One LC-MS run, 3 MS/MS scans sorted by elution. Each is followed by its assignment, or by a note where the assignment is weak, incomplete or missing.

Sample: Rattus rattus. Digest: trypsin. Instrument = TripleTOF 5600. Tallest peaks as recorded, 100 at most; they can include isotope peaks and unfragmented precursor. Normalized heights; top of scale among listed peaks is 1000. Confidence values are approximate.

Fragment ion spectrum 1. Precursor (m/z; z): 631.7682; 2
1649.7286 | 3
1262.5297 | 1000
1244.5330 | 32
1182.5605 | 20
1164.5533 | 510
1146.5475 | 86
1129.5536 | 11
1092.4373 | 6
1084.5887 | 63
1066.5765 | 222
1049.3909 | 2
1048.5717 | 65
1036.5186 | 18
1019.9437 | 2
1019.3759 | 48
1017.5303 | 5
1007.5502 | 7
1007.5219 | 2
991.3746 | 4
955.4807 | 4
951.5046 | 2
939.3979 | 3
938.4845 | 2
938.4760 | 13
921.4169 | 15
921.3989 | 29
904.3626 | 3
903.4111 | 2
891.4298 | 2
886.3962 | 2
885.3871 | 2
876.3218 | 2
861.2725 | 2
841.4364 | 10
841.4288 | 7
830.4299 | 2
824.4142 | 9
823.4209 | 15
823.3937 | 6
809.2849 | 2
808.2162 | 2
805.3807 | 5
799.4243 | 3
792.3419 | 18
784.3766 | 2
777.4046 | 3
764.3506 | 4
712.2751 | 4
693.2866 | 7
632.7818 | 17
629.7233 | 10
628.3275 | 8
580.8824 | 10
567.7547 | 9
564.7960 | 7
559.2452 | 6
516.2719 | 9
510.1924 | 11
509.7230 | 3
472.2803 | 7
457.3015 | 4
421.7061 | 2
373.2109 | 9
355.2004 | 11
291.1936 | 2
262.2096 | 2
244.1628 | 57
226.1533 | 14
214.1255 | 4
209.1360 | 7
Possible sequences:
#1 RGS(+79.97)RSS(+79.97)VEPK 20%
#2 RGS(+79.97)RS(+79.97)SVEPK 20%
#3 RGSRS(+79.97)S(+79.97)VEPK 15%
Positional isomers that this scan does not fully resolve.
What each peak is, taking the likeliest candidate: 226.1533 y2-H2O, 244.1628 y2, 355.2004 y3-H2O, 373.2109 y3, 472.2803 y4, 509.7230 b9-H3PO4^2, 510.1924 b8^2, 628.3275 y6-H3PO4, 693.2866 b6-H3PO4, 792.3419 b7-H3PO4, 921.3989 b8-H3PO4, 991.3746 a8, 1019.3759 b8, 1049.3909 y8, 1262.5297 precursor

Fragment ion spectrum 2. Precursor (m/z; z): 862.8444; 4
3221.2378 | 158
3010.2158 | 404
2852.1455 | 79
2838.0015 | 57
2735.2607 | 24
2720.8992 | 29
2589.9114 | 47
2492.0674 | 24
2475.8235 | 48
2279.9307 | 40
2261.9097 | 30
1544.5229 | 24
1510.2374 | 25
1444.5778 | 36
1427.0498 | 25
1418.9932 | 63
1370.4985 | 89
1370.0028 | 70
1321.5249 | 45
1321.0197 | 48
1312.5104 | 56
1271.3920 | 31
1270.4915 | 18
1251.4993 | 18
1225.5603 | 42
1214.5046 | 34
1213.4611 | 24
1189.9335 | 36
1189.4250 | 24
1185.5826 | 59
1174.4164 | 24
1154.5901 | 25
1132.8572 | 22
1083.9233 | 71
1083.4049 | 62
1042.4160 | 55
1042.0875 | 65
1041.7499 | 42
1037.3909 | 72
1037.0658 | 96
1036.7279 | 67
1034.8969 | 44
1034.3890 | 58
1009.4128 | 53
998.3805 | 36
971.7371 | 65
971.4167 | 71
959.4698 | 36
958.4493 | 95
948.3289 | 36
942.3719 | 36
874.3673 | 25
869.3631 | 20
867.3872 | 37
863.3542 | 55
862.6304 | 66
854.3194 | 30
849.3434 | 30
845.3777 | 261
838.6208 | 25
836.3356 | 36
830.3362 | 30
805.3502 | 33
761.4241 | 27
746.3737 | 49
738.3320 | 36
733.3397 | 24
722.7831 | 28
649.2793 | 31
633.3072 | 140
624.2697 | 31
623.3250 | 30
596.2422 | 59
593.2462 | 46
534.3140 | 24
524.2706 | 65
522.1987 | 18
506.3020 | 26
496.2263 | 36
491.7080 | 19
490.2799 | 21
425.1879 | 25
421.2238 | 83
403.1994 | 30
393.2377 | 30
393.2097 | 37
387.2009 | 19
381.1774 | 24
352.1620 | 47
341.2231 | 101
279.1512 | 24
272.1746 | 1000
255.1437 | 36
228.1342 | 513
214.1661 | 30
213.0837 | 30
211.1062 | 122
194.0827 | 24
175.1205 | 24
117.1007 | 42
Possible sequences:
#1 VQIPVSHPDPDPVS(+79.97)DNEDDS(+79.97)YDEDVHDPR 90%
PTMs: phosphorylation on S14 and phosphorylation on S20
What each peak is: 175.1205 y1, 211.1062 b2-NH3, 228.1342 b2, 255.1437 y2-NH3, 272.1746 y2, 341.2231 b3, 352.1620 internal-DVH, 387.2009 y3, 421.2238 b8-NH3^2, 425.1879 y7-H2O^2, 491.7080 y8^2, 623.3250 y5, 633.3072 b12-NH3^2, 722.7831 y12-H3PO4^2, 761.4241 b7, 867.3872 y7, 1036.7279 y26^3, 1037.0658 y26^3+i, 1083.4049 y18-H3PO4^2, 1185.5826 b11, 1189.4250 y20-H3PO4^2, 1189.9335 y20-H3PO4^2+i, 1214.5046 y10-H3PO4, 1312.5104 y10, 1444.5778 y12-H3PO4, 2475.8235 y20, 2589.9114 y22-H3PO4, 3010.2158 y26-H3PO4, 3221.2378 y27

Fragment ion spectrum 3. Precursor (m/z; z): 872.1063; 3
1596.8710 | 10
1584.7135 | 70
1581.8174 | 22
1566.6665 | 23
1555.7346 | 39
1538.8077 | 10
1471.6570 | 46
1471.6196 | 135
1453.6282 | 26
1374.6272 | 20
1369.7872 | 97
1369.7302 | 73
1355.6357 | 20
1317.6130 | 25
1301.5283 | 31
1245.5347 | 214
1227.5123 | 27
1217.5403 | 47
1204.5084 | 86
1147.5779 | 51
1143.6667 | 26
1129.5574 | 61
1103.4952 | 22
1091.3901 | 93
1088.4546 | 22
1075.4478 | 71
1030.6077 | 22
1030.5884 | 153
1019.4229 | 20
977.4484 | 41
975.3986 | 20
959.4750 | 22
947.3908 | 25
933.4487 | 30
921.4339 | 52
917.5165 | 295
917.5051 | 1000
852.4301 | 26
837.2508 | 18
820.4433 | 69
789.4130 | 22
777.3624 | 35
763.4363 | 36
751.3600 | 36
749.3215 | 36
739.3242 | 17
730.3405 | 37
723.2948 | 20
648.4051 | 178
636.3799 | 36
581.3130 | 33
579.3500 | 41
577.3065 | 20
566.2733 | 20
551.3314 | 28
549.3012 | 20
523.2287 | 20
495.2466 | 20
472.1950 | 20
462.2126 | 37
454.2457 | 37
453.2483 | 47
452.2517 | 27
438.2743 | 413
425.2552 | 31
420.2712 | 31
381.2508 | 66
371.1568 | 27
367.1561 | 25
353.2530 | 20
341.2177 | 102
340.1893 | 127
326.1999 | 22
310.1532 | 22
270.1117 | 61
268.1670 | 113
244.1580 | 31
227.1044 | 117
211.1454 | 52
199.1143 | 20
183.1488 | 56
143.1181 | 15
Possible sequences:
#1 GIPLPTGDTS(+79.97)PEPELLPGDPLPPPK 95%
PTMs: phosphorylation on S10
What each peak is: 143.1181 a2, 183.1488 internal-IP-CO, 211.1454 internal-IP, 268.1670 b3, 341.2177 y3, 353.2530 a4, 371.1568 internal-PTGD, 381.2508 b4, 438.2743 y4, 579.3500 b6, 636.3799 b7, 648.4051 y6, 763.4363 y7, 820.4433 y8, 852.4301 b9, 917.5051 y9, 1019.4229 b10, 1030.5884 y10, 1143.6667 y11, 1147.5779 b12-H3PO4, 1217.5403 a12, 1227.5123 b12-H2O, 1245.5347 b12, 1369.7872 y13, 1453.6282 b14-H2O, 1471.6196 b14, 1584.7135 b15